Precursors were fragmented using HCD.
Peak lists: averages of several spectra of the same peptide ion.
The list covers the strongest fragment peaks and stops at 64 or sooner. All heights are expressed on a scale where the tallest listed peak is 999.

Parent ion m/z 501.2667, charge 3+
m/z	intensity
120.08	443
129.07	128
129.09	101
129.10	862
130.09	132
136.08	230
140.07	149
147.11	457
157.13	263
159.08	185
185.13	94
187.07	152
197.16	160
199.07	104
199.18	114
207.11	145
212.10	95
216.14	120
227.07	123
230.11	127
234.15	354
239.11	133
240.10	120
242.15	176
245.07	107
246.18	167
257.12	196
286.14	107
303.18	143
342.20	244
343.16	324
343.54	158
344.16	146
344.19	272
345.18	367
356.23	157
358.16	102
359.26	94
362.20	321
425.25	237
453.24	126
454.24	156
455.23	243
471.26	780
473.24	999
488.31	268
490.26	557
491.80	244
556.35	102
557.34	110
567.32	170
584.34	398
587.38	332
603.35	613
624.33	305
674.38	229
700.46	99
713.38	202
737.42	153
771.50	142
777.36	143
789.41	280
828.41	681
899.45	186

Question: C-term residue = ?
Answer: K, lysine.

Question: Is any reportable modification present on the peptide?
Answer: No, nothing to report.

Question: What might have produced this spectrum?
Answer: KLNDLEDALQQSK
Confidence in the match: very strong
Alternatives: none

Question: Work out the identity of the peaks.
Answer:
mz,ion
147.11,y1
234.15,y2
362.20,y3
490.26,y4
603.35,y5
674.38,y6
789.41,y7
356.23,b3
471.26,b4
584.34,b5
713.38,b6
828.41,b7
899.45,b8
129.10,y1-H2O
130.09,y1-NH3
216.14,y2-H2O
344.19,y3-H2O
345.18,y3-NH3
473.24,y4-NH3
453.24,b4-H2O
567.32,b5-NH3
556.35,a5
157.13,internal AL-CO
159.08,internal DA-CO
185.13,internal AL
187.07,internal DA
227.07,internal ED-H2O
242.15,internal LQ
245.07,internal ED
257.12,internal QQ
343.16,internal LND
344.16,internal QQS
358.16,internal DLE

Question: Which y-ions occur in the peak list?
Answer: y1, y2, y3, y4, y5, y6 and y7.

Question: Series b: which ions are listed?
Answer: b3, b4, b5, b6, b7 and b8.

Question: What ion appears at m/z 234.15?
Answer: You are looking at y2 at m/z 234.15, which corresponds to the last 2 residues (SK), charge 1+.

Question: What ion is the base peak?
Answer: m/z 473.24 corresponds to y4-NH3, i.e. the last 4 residues (QQSK), charge 1+ after loss of ammonia.